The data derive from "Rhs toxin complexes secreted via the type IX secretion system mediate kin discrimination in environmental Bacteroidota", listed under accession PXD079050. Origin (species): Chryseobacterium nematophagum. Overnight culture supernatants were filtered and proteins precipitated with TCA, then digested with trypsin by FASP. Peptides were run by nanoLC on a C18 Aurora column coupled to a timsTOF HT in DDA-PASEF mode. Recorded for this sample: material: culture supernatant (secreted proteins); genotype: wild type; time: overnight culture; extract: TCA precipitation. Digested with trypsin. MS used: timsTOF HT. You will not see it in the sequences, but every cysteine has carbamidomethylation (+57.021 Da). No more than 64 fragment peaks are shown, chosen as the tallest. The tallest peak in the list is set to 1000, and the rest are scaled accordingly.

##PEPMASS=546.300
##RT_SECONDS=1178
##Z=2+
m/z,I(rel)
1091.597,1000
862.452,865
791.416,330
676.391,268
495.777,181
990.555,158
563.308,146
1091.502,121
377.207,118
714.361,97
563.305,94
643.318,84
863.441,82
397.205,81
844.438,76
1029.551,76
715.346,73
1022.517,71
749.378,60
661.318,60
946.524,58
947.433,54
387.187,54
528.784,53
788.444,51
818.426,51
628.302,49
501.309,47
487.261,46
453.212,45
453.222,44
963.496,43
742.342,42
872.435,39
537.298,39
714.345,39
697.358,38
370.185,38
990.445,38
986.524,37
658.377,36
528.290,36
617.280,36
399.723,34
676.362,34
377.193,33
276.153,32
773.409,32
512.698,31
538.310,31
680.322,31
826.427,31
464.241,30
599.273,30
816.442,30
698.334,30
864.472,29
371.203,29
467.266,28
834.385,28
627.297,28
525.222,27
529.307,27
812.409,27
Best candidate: TKADLSVTEK
Confidence in the match: 0.99
Molecular formula: C46H82N12O18 | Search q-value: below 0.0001 | Measured neutral mass: 1090.585 Da | Order not shown by the fragments: S6-V7, E9-K10
Annotated peaks:
276.153 y2
377.207 y3
563.305 y5
676.391 y6
791.416 y7
862.452 y8
990.555 y9
495.777 y9²⁺
529.307 b5
816.442 b8
658.377 y6-H2O
773.409 y7-H2O
844.438 y8-H2O
487.261 y9-NH3²⁺
399.723 b8-H2O²⁺
464.241 b9-H2O²⁺
537.298 parent-H2O²⁺
1091.597 parent
387.187 internal ADLS